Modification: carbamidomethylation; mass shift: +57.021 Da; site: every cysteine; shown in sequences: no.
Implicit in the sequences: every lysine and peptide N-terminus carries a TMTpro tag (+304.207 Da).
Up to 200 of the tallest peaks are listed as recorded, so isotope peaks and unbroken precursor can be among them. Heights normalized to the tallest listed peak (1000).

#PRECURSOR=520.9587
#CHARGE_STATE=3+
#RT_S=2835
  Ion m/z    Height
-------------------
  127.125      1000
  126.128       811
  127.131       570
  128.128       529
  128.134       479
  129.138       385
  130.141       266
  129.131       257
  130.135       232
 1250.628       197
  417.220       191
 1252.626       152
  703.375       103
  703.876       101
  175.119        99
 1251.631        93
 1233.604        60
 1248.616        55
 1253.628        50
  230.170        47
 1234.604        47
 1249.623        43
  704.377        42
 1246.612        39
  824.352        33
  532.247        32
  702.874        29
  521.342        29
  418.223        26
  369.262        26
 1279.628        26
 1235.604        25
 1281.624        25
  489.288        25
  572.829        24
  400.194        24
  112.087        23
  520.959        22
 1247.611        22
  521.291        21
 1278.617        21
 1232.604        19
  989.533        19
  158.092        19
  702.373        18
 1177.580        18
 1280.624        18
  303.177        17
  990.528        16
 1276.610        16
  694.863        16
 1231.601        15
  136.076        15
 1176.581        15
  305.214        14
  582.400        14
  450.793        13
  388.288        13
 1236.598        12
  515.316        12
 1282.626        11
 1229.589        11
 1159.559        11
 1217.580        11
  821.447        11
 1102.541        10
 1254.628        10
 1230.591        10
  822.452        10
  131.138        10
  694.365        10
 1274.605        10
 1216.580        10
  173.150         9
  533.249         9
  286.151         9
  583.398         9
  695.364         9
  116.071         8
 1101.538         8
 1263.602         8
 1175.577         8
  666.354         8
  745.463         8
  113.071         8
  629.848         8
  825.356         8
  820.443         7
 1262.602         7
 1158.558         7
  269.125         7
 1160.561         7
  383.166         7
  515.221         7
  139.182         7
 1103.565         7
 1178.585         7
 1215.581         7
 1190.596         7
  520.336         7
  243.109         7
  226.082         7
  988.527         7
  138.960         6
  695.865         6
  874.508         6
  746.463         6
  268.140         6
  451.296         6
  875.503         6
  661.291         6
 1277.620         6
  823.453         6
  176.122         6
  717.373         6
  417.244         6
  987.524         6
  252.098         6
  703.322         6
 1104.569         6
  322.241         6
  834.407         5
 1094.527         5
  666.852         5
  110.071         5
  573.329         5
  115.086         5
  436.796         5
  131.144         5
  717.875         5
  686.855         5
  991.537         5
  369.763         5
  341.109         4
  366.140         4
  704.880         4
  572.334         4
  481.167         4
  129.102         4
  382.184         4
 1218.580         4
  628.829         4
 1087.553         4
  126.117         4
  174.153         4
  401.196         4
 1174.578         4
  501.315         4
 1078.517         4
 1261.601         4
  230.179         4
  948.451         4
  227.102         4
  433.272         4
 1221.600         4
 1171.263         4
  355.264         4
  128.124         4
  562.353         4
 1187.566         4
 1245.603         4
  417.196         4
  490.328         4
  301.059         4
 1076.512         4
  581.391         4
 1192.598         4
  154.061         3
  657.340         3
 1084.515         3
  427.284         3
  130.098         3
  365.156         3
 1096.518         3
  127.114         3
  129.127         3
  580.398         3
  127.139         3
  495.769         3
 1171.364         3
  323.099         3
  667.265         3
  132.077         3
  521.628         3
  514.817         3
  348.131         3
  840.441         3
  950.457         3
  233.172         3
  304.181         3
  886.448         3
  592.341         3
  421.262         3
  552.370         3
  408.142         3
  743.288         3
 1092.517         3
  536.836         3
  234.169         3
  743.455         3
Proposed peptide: KYEDNQR [0.99]
Modified residues: only the fixed ones; Molecular formula: C55[13C]14H111N15[15N]4O21; Mass error: -0.7 ppm; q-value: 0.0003; Observed mass: 1559.854 Da
Explained peaks:
127.13 tag reporter
126.13 tag reporter
127.13 tag reporter
128.13 tag reporter
128.13 tag reporter
129.14 tag reporter
130.14 tag reporter
129.13 tag reporter
130.14 tag reporter
417.22 y3
175.12 y1
824.35 y6
532.25 y4
418.22 y3+i
369.26 b1²⁺
572.83 b4²⁺
400.19 y3-NH3
112.09 immonium R-NH3
520.96 precursor³⁺
521.29 precursor³⁺+i
158.09 y1-NH3
303.18 y2
136.08 immonium Y
305.21 whole tag
450.79 b2²⁺
515.32 b3²⁺
131.14 tag reporter
533.25 y4+i
286.15 y2-NH3
629.85 b5²⁺
825.36 y6+i
515.22 y4-NH3
451.30 b2²⁺+i
661.29 y5
176.12 y1+i
573.33 b4²⁺+i
131.14 tag reporter
369.76 b1²⁺+i
126.12 tag reporter
401.20 y3-NH3+i
128.12 tag reporter
129.13 tag reporter
127.14 tag reporter
521.63 precursor³⁺+2i
304.18 y2+i
408.14 internal YED

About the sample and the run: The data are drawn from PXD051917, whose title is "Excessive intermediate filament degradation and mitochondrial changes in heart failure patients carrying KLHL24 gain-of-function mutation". In terms of species, the sample is from Homo sapiens. Proteolytic enzyme: trypsin. Run on Orbitrap Exploris 480, fragmented with HCD.